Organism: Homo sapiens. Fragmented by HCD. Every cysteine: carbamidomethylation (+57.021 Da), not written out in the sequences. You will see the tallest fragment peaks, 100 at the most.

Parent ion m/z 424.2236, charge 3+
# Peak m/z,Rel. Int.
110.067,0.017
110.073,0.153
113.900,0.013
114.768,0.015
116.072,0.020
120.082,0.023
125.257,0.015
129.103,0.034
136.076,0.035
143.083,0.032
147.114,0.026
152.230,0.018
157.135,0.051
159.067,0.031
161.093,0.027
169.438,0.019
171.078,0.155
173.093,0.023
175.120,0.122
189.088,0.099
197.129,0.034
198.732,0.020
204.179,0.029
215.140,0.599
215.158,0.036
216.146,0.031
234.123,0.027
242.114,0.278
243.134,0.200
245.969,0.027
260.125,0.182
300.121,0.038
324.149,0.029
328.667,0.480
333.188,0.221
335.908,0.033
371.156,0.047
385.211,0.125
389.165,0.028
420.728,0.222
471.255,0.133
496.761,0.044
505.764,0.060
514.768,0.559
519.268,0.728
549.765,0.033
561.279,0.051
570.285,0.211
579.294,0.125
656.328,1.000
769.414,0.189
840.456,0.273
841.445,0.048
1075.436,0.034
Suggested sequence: LESTAIHWASR
Confidence in the match: 99%
Elemental formula: C56H87N17O17 | Precursor error: +1.9 ppm | Share of listed intensity explained: 87% | Bonds covered: 9 of 10 | Protein: Ankyrin repeat domain-containing protein 1 (ANKRD1, Q15327) | Location: 185-195
Assignments:
y5	656.33
y4	519.27
a2	215.14
y9++	514.77
y5++	328.67
internal STA-H2O	242.11
y7	840.46
y7++	420.73
y3	333.19
y10-H2O++	570.29
b2	243.13
y6	769.41
internal STA	260.13
internal ST-H2O	171.08
H immonium	110.07
y8++	471.26
y6++	385.21
y10++	579.29
y1	175.12
internal ST	189.09
y9-H2O++	505.76
internal ESTA	389.17
internal ST-CO	161.09
internal TA	173.09